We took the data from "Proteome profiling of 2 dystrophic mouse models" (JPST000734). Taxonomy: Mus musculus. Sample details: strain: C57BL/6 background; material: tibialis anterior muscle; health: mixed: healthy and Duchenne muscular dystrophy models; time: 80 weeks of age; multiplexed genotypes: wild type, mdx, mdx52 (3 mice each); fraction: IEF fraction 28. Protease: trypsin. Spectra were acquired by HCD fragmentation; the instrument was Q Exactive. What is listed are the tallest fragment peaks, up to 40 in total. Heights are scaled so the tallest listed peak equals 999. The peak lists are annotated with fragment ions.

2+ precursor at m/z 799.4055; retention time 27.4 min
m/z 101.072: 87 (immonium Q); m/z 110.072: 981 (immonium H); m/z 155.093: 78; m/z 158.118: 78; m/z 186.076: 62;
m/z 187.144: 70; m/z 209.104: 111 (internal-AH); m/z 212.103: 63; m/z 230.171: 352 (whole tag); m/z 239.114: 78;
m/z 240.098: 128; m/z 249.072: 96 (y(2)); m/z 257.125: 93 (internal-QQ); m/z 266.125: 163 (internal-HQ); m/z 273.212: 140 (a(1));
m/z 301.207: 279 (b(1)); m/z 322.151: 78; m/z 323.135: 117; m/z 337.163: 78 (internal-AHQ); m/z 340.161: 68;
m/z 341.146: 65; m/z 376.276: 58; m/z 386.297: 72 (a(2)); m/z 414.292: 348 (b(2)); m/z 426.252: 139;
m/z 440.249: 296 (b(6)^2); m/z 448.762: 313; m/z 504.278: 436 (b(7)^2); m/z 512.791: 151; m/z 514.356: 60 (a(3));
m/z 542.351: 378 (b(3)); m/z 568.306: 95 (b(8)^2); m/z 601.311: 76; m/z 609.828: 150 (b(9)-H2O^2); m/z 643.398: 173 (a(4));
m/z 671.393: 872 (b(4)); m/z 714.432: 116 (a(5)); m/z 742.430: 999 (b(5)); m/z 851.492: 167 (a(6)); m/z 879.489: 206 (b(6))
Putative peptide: [TMT6plex]-ALQEAHQQTLDD
Match probability: 99%
Theoretical neutral mass: 1596.7947 Da | Precursor mass error: +1.1 ppm | Bonds covered: 9 of 11 | Observed mass: 1596.796 Da | Termini: one end was not made by the enzyme